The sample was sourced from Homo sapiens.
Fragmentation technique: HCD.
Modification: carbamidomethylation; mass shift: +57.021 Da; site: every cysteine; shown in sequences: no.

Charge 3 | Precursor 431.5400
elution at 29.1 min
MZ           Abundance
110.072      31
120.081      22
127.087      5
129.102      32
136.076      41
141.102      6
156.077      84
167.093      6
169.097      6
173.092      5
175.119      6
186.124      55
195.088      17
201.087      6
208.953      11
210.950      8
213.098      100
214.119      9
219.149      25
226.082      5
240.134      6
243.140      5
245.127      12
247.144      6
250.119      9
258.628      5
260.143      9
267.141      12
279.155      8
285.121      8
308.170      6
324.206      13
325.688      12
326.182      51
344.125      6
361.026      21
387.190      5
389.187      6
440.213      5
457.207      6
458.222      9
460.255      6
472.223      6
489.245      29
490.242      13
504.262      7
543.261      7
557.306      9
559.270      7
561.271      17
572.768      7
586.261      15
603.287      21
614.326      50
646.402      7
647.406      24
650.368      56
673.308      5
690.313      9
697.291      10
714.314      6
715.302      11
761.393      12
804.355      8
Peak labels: y1 +H 156.077 | y2 +G 213.098 | y3 +L 326.182 | y4 +Y 489.245 | y4++ 245.127 | y5 +N 603.287 | b2 +MK 260.143 | b3 +E 389.187 | b5 +TA 561.271 | b6 +E 690.313 | b7 +N 804.355 | y2-H2O 195.088 | y3-H2O 308.170 | y5-NH3 586.261 | y6-NH3 715.302 | y10-NH3++ 572.768 | b4-H2O 472.223 | b5-H2O 543.261 | int. TA 173.092 | int. AE 201.087 | imm. H 110.072 | imm. Y 136.076
Best match: MKETAENYLGH
Estimated confidence: high
Next best: none in contention
Modified residues: none; Molecular formula: C55H85N15O19S; Calculated mass: 1291.5867 Da; Precursor mass error: +8.9 ppm; Cleavages seen: 8 of 10; Protein match: Stress-70 protein, mitochondrial (HSPA9, P38646); Protein positions: 174-184; Species: Homo sapiens; Precursor neutral mass: 1291.598 Da